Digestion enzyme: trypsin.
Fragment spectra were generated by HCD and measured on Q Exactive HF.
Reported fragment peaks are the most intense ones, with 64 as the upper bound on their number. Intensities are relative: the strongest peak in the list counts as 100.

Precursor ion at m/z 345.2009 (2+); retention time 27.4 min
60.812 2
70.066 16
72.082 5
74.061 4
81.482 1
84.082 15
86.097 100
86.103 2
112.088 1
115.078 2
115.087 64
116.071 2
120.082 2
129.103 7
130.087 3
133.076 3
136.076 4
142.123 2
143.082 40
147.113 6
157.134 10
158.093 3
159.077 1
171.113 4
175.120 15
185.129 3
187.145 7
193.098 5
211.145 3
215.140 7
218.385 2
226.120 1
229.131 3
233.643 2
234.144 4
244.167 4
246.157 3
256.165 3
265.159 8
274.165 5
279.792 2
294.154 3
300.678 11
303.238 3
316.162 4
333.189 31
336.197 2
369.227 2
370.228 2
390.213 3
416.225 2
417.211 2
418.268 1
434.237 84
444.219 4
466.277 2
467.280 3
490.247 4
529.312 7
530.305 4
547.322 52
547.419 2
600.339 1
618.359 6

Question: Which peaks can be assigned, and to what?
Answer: 175.120: y1 +R, 246.157: y2 +A, 333.189: y3 +S, 434.237: y4 +T, 547.322: y5 +L, 274.165: y5(2+), 618.359: y6 +A, 143.082: b2 +AA, 256.165: b3 +L, 158.093: y1-NH3, 229.131: y2-NH3, 316.162: y3-NH3, 416.225: y4-H2O, 417.211: y4-NH3, 529.312: y5-H2O, 265.159: y5-H2O(2+), 300.678: y6-H2O(2+), 115.087: a2, 336.197: p-H2O(2+), 157.134: int AL-CO, 159.077: int SA, 185.129: int AL, 187.145: int LT-CO, 215.140: int LT, 74.061: immonium T, 86.097: immonium L/I, 112.088: immonium R-NH3

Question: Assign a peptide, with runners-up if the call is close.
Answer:
- AALTSAR (0.99)

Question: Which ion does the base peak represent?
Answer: The signal at m/z 86.097 is annotated immonium L/I: the immonium ion of leucine or isoleucine.